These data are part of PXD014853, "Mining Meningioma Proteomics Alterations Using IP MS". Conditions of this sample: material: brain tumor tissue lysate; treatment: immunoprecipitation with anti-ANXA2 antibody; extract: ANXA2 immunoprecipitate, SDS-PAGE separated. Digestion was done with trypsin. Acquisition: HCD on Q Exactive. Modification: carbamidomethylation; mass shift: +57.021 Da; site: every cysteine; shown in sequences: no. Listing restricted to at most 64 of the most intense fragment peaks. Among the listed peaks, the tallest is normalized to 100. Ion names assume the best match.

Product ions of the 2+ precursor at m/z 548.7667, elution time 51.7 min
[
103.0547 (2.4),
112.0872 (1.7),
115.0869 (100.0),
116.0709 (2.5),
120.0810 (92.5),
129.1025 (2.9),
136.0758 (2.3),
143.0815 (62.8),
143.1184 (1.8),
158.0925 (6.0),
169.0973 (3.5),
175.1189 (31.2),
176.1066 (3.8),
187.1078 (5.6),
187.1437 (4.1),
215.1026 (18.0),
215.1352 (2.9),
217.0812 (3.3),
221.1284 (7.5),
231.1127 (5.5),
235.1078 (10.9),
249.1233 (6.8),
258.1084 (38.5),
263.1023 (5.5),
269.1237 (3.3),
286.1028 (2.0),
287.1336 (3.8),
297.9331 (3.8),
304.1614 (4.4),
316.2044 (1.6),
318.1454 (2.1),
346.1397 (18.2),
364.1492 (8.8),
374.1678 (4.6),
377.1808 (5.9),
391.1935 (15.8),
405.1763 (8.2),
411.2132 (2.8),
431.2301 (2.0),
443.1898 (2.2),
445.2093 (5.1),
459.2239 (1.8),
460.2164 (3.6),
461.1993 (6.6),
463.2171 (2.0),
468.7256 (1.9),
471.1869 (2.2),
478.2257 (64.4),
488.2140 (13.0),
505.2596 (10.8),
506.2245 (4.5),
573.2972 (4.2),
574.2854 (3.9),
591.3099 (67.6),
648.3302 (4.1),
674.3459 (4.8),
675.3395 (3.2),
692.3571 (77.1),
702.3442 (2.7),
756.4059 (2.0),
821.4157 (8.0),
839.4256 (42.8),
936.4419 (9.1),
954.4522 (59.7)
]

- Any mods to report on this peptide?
  Yes. To report: carbamylation on the N-terminus.

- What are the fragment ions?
  y1 175.1189
y2 304.1614
y3 391.1935
y4 478.2257
y5 591.3099
y6 692.3571
y7 839.4256
y8 954.4522
b1 143.0815
b2 258.1084
b3 405.1763
b4 506.2245
y1-NH3 158.0925
y2-NH3 287.1336
y3-NH3 374.1678
y4-H2O 460.2164
y4-NH3 461.1993
y5-H2O 573.2972
y5-NH3 574.2854
y6-H2O 674.3459
y7-H2O 821.4157
y7-H2O^2+ 411.2132
y8-H2O 936.4419
y8-H2O^2+ 468.7256
b4-H2O 488.2140
a1 115.0869
a3 377.1808
internal SE 217.0812
internal FT-CO 221.1284
internal FT-H2O 231.1127
internal DF-CO 235.1078
internal FT 249.1233
internal DF 263.1023
internal DFT-H2O 346.1397
internal DFT 364.1492
R-NH3 immonium 112.0872
F immonium 120.0810

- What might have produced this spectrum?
  [Carbamyl]-VDFTLSSER 0.90